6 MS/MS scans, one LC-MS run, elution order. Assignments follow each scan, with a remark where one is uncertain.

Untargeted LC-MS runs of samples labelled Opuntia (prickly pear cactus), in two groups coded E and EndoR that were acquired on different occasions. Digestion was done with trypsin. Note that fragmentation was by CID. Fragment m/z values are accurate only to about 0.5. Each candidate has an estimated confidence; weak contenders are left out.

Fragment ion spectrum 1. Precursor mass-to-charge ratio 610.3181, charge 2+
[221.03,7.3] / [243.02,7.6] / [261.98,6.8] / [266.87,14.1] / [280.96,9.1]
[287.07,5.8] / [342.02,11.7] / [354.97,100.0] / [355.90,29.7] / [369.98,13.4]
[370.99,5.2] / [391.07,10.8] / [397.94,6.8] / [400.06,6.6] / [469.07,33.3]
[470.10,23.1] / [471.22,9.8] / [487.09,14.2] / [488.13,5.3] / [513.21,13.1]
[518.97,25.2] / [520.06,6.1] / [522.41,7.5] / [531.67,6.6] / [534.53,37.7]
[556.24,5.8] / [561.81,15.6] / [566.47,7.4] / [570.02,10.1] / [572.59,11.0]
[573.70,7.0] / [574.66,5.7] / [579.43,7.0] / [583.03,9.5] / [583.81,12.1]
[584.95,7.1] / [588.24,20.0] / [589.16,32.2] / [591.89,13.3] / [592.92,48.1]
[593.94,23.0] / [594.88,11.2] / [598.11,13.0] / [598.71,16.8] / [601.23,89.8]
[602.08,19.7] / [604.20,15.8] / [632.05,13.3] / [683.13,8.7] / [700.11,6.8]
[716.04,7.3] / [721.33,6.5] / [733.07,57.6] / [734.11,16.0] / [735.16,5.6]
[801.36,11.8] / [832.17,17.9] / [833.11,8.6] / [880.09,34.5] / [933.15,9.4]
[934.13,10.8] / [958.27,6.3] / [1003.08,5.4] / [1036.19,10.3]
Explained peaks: y2 (261.98) | y3 (391.07) | y4 (518.97) | y5 (632.05) | y6 (733.07) | y7 (832.17) | y8 (933.15) | b4 (287.07) | b6 (487.09) | b7 (588.24) | b10 (958.27) | y6-NH3 (716.04) | b5-H2O (369.98) | b6-H2O (469.07) | b7-H2O (570.02) | b8-H2O (683.13) | precursor-H2O 2+ (601.23) | b6 iso1 (488.13) | y4 iso1 (520.06) | y6 iso1 (734.11) | y7 iso1 (833.11)
Hits:
1. ASGATVTIQESR [high, 99%]
Modified residues: none | Monoisotopic mass: 1218.6204 Da | Matched intensity: 37%

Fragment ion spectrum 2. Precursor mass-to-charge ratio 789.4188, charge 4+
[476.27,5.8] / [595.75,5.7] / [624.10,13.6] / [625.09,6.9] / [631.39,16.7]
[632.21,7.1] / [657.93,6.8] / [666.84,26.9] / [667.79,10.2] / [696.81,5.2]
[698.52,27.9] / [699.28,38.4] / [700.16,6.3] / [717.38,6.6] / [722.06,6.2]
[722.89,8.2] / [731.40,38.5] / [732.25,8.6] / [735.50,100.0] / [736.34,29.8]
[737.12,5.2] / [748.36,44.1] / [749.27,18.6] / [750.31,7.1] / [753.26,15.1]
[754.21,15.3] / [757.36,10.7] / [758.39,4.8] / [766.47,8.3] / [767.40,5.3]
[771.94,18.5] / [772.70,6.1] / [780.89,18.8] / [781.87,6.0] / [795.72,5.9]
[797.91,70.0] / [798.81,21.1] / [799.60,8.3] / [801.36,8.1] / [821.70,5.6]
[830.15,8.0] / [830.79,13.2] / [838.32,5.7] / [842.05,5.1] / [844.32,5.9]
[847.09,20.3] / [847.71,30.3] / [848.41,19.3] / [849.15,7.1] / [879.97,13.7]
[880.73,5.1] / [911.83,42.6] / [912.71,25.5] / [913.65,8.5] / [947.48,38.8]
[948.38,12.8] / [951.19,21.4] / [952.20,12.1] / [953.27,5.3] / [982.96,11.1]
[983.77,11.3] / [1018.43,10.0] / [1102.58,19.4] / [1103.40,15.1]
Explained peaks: y14 2+ (748.36) | y15 2+ (797.91) | y16 2+ (847.71) | y17 2+ (911.83) | y18 2+ (947.48) | y19 2+ (982.96) | y20 2+ (1018.43) | b7 (753.26) | b9 2+ (476.27) | b13 2+ (631.39) | b14 2+ (666.84) | b15 2+ (731.40) | b16 2+ (780.89) | b17 2+ (830.79) | b18 2+ (879.97) | y22 3+ or b7-H2O (735.50) | b16-H2O 2+ or b23 3+ (771.94) | y22 2+ or b11-NH3 (1102.58)
Hits:
1. KPEVAVEPTPAAAAEVVVPEAEKPAETPAEK [fairly high, 90%]
Modified residues: none | Monoisotopic mass: 3153.6445 Da | Matched intensity: 51%

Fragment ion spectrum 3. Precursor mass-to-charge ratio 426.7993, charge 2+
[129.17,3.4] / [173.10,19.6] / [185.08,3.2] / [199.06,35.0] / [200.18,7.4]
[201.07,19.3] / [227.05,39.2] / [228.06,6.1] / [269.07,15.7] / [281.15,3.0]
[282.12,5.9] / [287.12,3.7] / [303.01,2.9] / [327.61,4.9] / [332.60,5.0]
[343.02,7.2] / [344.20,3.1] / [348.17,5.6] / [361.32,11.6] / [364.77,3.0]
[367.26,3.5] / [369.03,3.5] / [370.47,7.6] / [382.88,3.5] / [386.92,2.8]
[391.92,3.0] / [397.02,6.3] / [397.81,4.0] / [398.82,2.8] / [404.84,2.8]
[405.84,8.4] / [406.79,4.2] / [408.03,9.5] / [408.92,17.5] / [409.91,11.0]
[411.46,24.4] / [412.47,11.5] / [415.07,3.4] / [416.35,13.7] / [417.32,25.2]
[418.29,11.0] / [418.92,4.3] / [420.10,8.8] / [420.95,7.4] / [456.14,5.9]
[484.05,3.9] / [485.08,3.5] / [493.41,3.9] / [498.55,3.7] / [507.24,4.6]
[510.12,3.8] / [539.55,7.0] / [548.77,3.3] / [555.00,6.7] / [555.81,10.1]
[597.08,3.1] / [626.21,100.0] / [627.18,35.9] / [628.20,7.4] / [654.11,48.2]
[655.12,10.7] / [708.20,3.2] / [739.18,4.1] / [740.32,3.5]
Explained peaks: y6 (626.21) | b2 (227.05) | y1-H2O (129.17) | a2 (199.06) | y6 iso1 (627.18)
Hits:
1. ILGLIPVK [medium, 80%]
2. anything else [very low, 20%]

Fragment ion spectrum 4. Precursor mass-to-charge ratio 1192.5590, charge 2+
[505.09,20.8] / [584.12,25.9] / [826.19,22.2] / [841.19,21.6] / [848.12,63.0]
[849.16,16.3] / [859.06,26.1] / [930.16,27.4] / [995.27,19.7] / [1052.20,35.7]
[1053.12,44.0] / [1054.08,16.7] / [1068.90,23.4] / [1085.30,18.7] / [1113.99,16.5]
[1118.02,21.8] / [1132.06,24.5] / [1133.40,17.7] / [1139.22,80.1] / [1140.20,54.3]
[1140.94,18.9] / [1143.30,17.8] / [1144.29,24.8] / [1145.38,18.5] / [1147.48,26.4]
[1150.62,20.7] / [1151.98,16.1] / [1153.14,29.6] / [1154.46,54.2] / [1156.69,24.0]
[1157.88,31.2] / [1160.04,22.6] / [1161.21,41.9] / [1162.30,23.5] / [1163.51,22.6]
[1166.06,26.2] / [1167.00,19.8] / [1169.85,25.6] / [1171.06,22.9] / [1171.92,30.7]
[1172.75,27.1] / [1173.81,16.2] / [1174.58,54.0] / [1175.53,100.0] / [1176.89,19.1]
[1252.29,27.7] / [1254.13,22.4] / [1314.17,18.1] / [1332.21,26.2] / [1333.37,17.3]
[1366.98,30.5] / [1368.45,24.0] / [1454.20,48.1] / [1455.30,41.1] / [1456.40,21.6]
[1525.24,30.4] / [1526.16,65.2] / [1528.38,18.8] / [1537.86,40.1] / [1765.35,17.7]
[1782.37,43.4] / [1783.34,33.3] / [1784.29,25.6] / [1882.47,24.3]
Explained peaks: y4 (505.09) | y7 (848.12) | y8 (995.27) | y9 (1052.20) | y10 (1139.22) | y11 (1252.29) | y13 (1454.20) | y14 (1525.24) | y17 (1782.37) | b9 (859.06) | b10 (930.16) | b12 (1132.06) | b14 (1332.21) | b6-H2O (584.12) | b9-H2O (841.19) | y7 iso1 (849.16) | y10 iso1 (1140.20) | b14 iso1 (1333.37) | y13 iso1 (1455.30) | y17 iso1 (1783.34)
Hits:
1. ESQSAVSGLASDLSGFDLDEQTK [fairly high, 90%]
Modified residues: none | Monoisotopic mass: 2383.1027 Da | Matched intensity: 36%

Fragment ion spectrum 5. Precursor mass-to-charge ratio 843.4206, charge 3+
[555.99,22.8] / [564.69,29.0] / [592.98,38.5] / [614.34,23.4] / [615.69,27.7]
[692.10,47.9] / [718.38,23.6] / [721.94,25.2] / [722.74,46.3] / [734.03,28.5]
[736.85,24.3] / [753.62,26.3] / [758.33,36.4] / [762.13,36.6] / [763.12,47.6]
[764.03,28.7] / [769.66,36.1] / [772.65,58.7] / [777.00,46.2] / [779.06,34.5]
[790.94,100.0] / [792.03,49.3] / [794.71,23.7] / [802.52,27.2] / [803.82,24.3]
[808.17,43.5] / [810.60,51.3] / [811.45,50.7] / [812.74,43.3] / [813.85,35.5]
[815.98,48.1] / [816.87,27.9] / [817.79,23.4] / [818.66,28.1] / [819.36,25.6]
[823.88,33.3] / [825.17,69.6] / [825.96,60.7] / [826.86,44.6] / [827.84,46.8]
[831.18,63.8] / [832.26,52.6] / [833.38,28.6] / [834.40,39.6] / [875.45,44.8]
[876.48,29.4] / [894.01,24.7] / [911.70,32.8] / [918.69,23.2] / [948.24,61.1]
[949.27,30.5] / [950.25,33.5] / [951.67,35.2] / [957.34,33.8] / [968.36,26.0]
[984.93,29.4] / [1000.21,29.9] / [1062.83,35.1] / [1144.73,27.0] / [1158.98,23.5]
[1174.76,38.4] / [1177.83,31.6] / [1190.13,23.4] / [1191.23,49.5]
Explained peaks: y5 (592.98) | y7 (763.12) | y9 (948.24) | y17 2+ (875.45) | y18 2+ (918.69) | b6 (692.10) | b7 (779.06) | b12 (1190.13) | b15 2+ (790.94) | b16 2+ (819.36) | b18 2+ (911.70) | b19 2+ (968.36) | y23 2+ or b23 2+ (1191.23) | y7 iso1 (764.03) | y9 iso1 (949.27)
Hits:
1. FGNIEMSPSAGVLNYGQGLFEGLK [fairly high, 90%]
Modified residues: none | Monoisotopic mass: 2527.2417 Da | Matched intensity: 26%

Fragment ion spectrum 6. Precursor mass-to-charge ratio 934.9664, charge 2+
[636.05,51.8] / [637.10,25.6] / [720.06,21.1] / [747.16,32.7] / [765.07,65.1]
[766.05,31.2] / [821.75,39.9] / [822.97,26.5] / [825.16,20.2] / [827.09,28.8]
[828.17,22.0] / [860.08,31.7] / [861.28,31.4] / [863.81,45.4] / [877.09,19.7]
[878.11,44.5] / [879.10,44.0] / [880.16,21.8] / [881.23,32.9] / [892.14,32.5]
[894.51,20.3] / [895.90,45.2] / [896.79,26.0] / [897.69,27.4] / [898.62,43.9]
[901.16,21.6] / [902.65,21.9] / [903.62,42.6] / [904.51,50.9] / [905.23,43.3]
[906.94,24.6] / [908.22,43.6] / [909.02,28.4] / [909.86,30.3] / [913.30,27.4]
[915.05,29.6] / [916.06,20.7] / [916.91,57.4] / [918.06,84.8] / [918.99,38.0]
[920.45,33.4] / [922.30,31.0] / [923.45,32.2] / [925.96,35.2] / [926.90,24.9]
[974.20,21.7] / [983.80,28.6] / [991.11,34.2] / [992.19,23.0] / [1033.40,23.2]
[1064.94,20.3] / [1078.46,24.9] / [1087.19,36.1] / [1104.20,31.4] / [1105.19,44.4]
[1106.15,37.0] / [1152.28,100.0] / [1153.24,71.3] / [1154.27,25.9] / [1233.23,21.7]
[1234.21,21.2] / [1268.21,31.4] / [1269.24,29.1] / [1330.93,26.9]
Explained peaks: y5 (636.05) | y6 (765.07) | y7 (878.11) | y8 (991.11) | y9 (1105.19) | y10 (1268.21) | y13 2+ (821.75) | b10 (1233.23) | b6-NH3 (747.16) | b8-NH3 or y8-NH3 (974.20) | precursor-H2O 2+ (925.96) | y5 iso1 (637.10) | y6 iso1 (766.05) | y8 iso1 (992.19) | y9 iso1 (1106.15) | b10 iso1 (1234.21) | y10 iso1 (1269.24)
Hits:
1. ILFNLYNLLEDEC(cam)GR [high, 99%]
Modified residues: carbamidomethylation on C13 | Monoisotopic mass: 1867.9138 Da | Matched intensity: 27%